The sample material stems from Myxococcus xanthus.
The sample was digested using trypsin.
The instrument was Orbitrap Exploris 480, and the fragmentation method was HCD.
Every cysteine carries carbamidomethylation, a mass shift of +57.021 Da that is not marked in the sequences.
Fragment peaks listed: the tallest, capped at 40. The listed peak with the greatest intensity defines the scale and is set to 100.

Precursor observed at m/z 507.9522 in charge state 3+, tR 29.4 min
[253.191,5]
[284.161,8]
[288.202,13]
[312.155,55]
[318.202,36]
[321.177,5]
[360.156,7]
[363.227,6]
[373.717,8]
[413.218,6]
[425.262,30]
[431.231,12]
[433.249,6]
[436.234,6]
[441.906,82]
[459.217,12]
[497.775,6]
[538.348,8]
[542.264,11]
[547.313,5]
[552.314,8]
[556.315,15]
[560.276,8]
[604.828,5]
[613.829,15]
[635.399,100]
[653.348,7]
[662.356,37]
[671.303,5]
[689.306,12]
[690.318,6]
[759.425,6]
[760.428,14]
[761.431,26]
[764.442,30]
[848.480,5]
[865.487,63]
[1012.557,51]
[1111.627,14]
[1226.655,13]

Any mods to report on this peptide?
No, none.

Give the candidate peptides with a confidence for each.
VVPDVFTEPLHLR
Assignment confidence: firm, 99%

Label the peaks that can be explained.
mz,ion
288.202,y2
312.155,internal-VPD
318.202,y5 2+
373.717,y6-H2O 2+
425.262,y3
433.249,y7 2+
441.906,y11 3+
497.775,y8-H2O 2+
538.348,y4
547.313,y9-H2O 2+
556.315,y9 2+
604.828,y10-H2O 2+
613.829,y10 2+
635.399,y5
653.348,y11-H2O 2+
662.356,y11 2+
764.442,y6
865.487,y7
1012.557,y8
1111.627,y9
1226.655,y10